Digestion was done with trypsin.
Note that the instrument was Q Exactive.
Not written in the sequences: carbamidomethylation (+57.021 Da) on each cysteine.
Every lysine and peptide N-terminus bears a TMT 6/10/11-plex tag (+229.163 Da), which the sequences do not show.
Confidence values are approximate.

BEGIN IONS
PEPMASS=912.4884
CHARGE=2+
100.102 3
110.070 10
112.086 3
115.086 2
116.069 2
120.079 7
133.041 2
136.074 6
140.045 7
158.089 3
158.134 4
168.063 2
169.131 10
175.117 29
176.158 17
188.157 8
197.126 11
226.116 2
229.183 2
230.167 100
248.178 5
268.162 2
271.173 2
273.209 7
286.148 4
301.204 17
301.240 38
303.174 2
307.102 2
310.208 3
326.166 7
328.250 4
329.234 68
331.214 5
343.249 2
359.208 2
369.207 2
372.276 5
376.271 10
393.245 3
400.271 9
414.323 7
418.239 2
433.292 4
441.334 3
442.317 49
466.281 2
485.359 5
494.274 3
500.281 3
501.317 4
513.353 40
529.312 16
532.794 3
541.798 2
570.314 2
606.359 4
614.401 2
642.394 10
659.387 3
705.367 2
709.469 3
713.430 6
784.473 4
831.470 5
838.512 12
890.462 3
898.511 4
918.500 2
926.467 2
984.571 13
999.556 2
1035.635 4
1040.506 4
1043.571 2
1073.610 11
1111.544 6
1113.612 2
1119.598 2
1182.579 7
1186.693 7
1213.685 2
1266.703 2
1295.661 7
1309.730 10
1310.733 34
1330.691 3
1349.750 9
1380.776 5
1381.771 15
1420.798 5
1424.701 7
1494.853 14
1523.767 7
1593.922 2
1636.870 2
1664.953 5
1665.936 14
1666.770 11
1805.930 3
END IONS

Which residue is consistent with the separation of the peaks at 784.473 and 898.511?
The interval measures 114.038 and matches asparagine (N), residue mass 114.043.

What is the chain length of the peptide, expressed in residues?
Residues: 15.

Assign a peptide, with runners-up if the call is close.
AVELAANTTGMTFIR
P(correct): 99%

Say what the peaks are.
175.117 (y1), 926.467 (y8), 1040.506 (y9), 1111.544 (y10), 1182.579 (y11), 1295.661 (y12), 1424.701 (y13), 1523.767 (y14), 301.204 (b1), 400.271 (b2), 529.312 (b3), 642.394 (b4), 713.430 (b5), 784.473 (b6), 898.511 (b7), 999.556 (b8), 158.089 (y1-NH3), 271.173 (y2-NH3), 418.239 (y3-NH3), 273.209 (a1), 372.276 (a2), 501.317 (a3), 614.401 (a4), 112.086 (imm. R-NH3), 120.079 (imm. F), 230.167 (tag ion)

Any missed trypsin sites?
No missed sites.

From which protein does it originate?
transketolase (NEMVEDRAFT_v1g162417, A7RT86), residues 461 to 475.

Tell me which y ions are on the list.
y1, y8, y9, y10, y11, y12, y13 and y14.